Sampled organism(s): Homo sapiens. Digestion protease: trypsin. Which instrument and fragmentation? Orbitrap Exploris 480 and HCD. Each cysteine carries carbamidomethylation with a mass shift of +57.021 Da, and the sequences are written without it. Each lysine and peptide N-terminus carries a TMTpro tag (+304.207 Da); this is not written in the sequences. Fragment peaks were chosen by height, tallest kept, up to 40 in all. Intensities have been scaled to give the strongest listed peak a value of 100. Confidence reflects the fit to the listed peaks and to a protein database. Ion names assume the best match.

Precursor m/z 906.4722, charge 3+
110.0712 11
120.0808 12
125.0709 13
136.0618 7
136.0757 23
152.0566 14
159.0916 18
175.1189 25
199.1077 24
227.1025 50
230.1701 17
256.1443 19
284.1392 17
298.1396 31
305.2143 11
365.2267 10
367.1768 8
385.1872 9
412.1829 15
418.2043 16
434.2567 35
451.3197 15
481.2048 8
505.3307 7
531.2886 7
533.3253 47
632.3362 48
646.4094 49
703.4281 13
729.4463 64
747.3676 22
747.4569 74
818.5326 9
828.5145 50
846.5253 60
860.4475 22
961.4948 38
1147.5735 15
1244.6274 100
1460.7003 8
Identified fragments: 175.1189 y1, 418.2043 y4, 531.2886 y5, 632.3362 y6, 747.3676 y7, 860.4475 y8, 961.4948 y9, 1147.5735 y10, 1244.6274 y11, 1460.7003 y13, 434.2567 b1, 533.3253 b2, 646.4094 b3, 747.4569 b4, 846.5253 b5, 729.4463 b4-H2O, 828.5145 b5-H2O, 505.3307 a2, 818.5326 a5, 199.1077 int. PE-CO, 227.1025 int. PE, 256.1443 int. PW-CO, 284.1392 int. PW, 298.1396 int. PEA, 367.1768 int. PWT-H2O, 385.1872 int. PWT, 412.1829 int. PEAN, 159.0916 immonium W, 305.2143 intact tag
Candidate sequences:
  EVLTVPEANSEPWTLDTLGGER	99%
Chemical formula: C113[13C]7H190N28[15N]2O41
Calculated mass: 2716.3880 Da
Share of listed intensity explained: 86%
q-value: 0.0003
Source protein: Transforming acidic coiled-coil-containing protein 2 (TACC2, O95359)
Protein positions: 1639-1660
Observed mass: 2716.395 Da